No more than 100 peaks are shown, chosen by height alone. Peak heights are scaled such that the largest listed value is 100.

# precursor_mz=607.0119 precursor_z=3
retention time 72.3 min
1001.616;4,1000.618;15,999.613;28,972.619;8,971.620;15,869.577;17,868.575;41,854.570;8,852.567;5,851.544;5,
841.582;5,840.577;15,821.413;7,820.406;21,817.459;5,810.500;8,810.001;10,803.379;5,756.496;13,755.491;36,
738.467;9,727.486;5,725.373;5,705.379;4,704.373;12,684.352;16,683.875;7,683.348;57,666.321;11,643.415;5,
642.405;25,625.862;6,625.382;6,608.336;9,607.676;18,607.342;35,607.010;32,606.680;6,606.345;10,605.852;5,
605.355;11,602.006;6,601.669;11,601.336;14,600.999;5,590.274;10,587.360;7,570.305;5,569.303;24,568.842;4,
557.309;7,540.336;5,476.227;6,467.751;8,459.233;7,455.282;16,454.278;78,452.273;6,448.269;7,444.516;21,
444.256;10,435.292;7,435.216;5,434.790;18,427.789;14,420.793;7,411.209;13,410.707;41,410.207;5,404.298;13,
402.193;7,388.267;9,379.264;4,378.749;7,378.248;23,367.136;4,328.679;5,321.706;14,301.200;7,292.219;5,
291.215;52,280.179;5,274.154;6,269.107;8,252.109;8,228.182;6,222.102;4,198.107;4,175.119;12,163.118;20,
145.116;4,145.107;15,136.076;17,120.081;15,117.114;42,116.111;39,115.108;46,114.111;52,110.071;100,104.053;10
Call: (itraq4)-RLVELLMHNDYK(itraq4)
P(correct): 99%
Mods: an iTRAQ 4-plex tag on the N-terminus and an iTRAQ 4-plex tag on K12 | Theoretical neutral mass: 1818.0066 Da | Cleavages seen: 8 of 11
Fragment annotation: 104.05 is imm(M), 110.07 is imm(H), 114.11 is reporter ion, 115.11 is reporter ion, 116.11 is reporter ion, 117.11 is reporter ion, 136.08 is imm(Y), 252.11 is internal HN, 269.11 is internal MH, 291.22 is y(1), 292.22 is y(1) 13C, 321.71 is b(4)++, 367.14 is internal HND, 378.25 is b(5)++, 378.75 is b(5)++ 13C, 402.19 is y(5)-NH3++, 410.71 is y(5)++, 411.21 is y(5)++ 13C, 434.79 is b(6)++, 435.29 is b(6)++ 13C, 454.28 is y(2), 455.28 is y(2) 13C, 476.23 is y(6)++, 568.84 is b(8)++, 569.30 is y(3), 570.31 is y(3) 13C, 601.34 is precursor-NH3+++, 601.67 is precursor-NH3+++ 13C, 602.01 is precursor-NH3+++ 13C2, 607.01 is precursor+++, 607.34 is precursor+++ 13C, 607.68 is precursor+++ 13C2, 625.38 is b(4)-NH3, 625.86 is b(9)++, 642.41 is b(4), 643.42 is b(4) 13C, 666.32 is y(4)-NH3, 683.35 is y(4), 684.35 is y(4) 13C, 738.47 is b(5)-NH3, 755.49 is b(5), 756.50 is b(5) 13C, 803.38 is y(5)-NH3, 820.41 is y(5), 821.41 is y(5) 13C, 840.58 is a(6), 841.58 is a(6) 13C, 851.54 is b(6)-NH3, 868.58 is b(6), 869.58 is b(6) 13C, 971.62 is a(7), 972.62 is a(7) 13C, 999.61 is b(7), 1000.62 is b(7) 13C, 1001.62 is b(7) 13C2

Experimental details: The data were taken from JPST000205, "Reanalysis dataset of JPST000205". Species sampled: Homo sapiens. iTRAQ 4-plex labelled peptides from HCT116 clones, SCX fractionation, reversed-phase LC-MS/MS on LTQ Orbitrap Velos with HCD (and CID) fragmentation. The sample: strain: HCT116; material: cells; health: colorectal cancer; itraq mix: metastatic clone (116, 117) vs non-metastatic parent clone (114, 115). The protease here was trypsin. Note that the instrument was LTQ Orbitrap Velos.